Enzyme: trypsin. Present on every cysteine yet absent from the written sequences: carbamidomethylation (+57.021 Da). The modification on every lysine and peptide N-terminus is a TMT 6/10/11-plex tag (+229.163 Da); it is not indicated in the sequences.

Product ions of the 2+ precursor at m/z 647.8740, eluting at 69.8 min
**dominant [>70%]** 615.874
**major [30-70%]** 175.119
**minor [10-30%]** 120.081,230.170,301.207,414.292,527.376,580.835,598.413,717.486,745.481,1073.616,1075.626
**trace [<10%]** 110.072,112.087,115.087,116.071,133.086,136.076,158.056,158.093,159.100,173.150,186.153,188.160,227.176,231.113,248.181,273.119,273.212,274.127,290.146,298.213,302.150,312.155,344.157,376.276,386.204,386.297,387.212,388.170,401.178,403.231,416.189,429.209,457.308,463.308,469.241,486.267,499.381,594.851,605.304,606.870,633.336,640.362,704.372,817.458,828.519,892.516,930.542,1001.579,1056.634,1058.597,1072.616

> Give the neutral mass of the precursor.
It is 1293.733 Da, since (m/z − 1.00728) × 2 gives that value.

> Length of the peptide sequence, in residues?
Its length is 9 residues.

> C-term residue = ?
R, arginine.

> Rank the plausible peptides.
ALIAFM[+15.9949]LDR
Certainty: high, 99%
Next best: n/a

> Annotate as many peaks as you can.
- 175.12: y1
- 290.15: y2
- 403.23: y3
- 301.21: b1
- 414.29: b2
- 527.38: b3
- 598.41: b4
- 745.48: b5
- 892.52: b6
- 158.09: y1-NH3
- 273.12: y2-NH3
- 386.20: y3-NH3
- 486.27: y4-CH4SO
- 633.34: y5-CH4SO
- 704.37: y6-CH4SO
- 817.46: y7-CH4SO
- 930.54: y8-CH4SO
- 828.52: b6-CH4SO
- 1056.63: b8-CH4SO
- 273.21: a1
- 386.30: a2
- 499.38: a3
- 717.49: a5
- 615.87: precursor-CH4SO++
- 298.21: int. LIA
- 112.09: Imm-R-NH3
- 120.08: Imm-F
- 230.17: intact tag

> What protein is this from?
Serine--tRNA ligase (serS, Q8GMR7), residues 180 to 188; number of other genes with the same peptide: 1.